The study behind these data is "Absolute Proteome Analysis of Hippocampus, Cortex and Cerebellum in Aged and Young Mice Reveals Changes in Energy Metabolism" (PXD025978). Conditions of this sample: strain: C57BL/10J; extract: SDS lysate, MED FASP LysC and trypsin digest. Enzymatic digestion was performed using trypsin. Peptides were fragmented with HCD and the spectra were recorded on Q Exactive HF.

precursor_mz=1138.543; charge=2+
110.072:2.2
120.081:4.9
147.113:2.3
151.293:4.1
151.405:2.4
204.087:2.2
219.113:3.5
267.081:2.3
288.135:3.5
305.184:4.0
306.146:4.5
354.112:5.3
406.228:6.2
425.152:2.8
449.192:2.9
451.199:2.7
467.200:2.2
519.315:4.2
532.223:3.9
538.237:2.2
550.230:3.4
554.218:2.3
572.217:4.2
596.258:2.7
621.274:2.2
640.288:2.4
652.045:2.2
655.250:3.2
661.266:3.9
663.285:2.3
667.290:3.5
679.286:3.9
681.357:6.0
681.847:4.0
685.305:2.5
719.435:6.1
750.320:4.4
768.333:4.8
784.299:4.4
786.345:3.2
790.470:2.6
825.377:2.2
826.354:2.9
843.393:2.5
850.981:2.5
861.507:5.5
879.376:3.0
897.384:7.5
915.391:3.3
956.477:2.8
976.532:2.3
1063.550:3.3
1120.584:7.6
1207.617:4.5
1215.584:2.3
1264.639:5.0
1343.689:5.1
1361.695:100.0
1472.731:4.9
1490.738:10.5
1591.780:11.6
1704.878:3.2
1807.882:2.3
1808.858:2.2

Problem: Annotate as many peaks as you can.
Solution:
m/z 147.11: y1 +K
m/z 305.18: y3 +SA
m/z 406.23: y4 +T
m/z 519.32: y5 +L
m/z 719.44: y7 +SL
m/z 790.47: y8 +A
m/z 861.51: y9 +A
m/z 976.53: y10 +D
m/z 1063.55: y11 +S
m/z 1120.58: y12 +G
m/z 1207.62: y13 +S
m/z 1264.64: y14 +G
m/z 1361.70: y15 +P
m/z 681.36: y15(2+)
m/z 1490.74: y16 +E
m/z 1591.78: y17 +T
m/z 1704.88: y18 +L
m/z 1807.88: y19 +C
m/z 219.11: b2 +FA
m/z 306.15: b3 +S
m/z 572.22: b5 +YC
m/z 685.31: b6 +L
m/z 786.35: b7 +T
m/z 915.39: b8 +E
m/z 1343.69: y15-H2O
m/z 1472.73: y16-H2O
m/z 288.14: b3-H2O
m/z 451.20: b4-H2O
m/z 667.29: b6-H2O
m/z 768.33: b7-H2O
m/z 897.38: b8-H2O
m/z 267.08: int YC
m/z 354.11: int SYC
m/z 425.15: int ASYC
m/z 467.20: int SYCL
m/z 120.08: immonium F

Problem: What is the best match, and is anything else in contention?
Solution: FASYCLTEPGSGSDAASLLTSAK (prob. 99%)

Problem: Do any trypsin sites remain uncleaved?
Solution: Missed cleavages: none.

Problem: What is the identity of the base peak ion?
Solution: m/z 1361.695 is assigned as y15, that is, the last 15 residues (PGSGSDAASLLTSAK), charge 1+.